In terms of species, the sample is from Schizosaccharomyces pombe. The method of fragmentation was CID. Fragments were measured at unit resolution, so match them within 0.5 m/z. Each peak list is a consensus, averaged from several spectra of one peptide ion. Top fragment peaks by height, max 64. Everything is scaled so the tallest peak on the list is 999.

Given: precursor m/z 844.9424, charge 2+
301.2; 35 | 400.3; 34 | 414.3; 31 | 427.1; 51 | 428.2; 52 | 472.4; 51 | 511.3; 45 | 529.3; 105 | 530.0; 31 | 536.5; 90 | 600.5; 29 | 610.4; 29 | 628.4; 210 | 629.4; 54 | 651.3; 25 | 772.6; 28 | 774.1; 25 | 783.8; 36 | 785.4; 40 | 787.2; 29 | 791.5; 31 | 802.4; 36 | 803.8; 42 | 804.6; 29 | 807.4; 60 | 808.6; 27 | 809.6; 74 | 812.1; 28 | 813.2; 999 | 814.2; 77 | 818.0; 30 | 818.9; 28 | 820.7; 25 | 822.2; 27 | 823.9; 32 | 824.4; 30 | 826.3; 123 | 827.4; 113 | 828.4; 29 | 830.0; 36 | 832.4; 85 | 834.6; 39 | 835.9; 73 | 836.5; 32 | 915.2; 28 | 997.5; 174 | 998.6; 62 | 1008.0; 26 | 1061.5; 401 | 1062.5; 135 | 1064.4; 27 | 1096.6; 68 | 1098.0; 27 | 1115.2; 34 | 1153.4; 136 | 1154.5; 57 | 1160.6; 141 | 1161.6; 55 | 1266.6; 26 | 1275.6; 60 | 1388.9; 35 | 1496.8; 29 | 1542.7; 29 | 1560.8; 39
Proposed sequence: KGDIDVPLSLDLM(ox)EK
How sure: 0.99
PTMs: oxidation on M13
Chemical formula: C73H125N17O26S
Calculated mass: 1687.8702 Da
Fragment assignments:
301.2  b3
414.3  b4
511.3  b5-H2O
529.3  b5
536.5  y4
610.4  b6-H2O
628.4  b6
629.4  b6 13C
651.3  y5
835.9  p-H2O²⁺
1061.5  y9
1062.5  y9 13C
1153.4  b11
1154.5  b11 13C
1160.6  y10
1161.6  y10 13C
1266.6  b12
1275.6  y11
1388.9  y12
1560.8  y14